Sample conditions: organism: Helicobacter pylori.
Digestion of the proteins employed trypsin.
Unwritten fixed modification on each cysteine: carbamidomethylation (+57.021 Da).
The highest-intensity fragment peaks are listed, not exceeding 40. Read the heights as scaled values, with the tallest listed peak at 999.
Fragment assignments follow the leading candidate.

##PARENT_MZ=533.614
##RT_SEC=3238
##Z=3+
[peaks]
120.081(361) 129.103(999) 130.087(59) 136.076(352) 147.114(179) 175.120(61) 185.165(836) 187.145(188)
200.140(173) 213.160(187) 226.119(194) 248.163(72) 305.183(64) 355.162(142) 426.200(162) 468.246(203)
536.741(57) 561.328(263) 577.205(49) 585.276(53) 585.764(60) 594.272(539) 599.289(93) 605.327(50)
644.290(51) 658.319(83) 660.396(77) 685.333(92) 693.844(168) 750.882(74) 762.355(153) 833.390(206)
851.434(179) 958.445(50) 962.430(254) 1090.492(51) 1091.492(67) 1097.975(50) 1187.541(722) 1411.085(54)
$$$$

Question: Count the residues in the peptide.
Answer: Its length is 14 residues.

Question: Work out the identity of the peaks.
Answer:
  147.11 y1
  248.16 y2
  305.18 y3
  468.25 y4
  599.29 y5
  762.36 y6
  833.39 y7
  962.43 y8
  1090.49 y9
  1187.54 y10
  594.27 y10++
  658.32 y11++
  693.84 y12++
  213.16 b2
  129.10 y1-H2O
  130.09 y1-NH3
  536.74 y9-H2O++
  585.28 y10-H2O++
  585.76 y10-NH3++
  685.33 y12-NH3++
  185.17 a2
  200.14 int AK
  226.12 int PQ
  355.16 int PQE
  426.20 int PQEA
  136.08 Imm-Y
  1091.49 y9 iso1

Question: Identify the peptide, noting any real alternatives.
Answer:
1. VIAKPQEAYMYGTK (high, 99%)

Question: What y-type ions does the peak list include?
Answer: y1, y2, y3, y4, y5, y6, y7, y8, y9, y10, y11 and y12.